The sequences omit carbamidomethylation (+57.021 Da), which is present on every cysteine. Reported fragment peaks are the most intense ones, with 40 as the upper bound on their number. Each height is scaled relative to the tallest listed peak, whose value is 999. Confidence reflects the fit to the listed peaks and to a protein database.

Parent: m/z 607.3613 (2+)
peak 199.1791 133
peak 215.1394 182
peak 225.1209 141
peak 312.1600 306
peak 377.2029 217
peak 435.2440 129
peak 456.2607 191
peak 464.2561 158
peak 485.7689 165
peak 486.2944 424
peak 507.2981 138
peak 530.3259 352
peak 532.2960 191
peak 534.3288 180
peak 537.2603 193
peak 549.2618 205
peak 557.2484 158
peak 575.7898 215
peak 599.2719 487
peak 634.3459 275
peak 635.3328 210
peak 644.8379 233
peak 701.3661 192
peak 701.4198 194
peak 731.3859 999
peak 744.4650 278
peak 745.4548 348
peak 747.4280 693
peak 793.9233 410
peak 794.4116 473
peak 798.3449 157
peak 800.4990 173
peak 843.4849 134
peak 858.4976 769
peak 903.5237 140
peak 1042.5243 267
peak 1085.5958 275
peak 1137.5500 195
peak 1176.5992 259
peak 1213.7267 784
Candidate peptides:
- ELINK(+86.04)EIIR	low
- ELLNK(+86.04)EILR	low
The I/L forms fit the peaks equally well.
Precursor neutral mass: 1212.708 Da
Explained peaks under the best match: [(858.50, "y6"), (486.29, "y7++"), (530.33, "y4"), (744.47, "y5"), (215.14, "a2"), (534.33, "y8-NH3++"), (225.12, "b2-H2O")]

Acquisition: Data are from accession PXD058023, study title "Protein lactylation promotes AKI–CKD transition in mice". This one is from Mus musculus. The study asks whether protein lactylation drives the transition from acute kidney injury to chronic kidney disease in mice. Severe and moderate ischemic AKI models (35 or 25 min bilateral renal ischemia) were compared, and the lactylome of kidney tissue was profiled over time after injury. Sample conditions: material: kidney. Proteolysis was carried out with trypsin. Mass spectrometer: timsTOF Pro. Peaks come from MaxQuant's processed lists, in which most multiply charged fragments are given as 1+.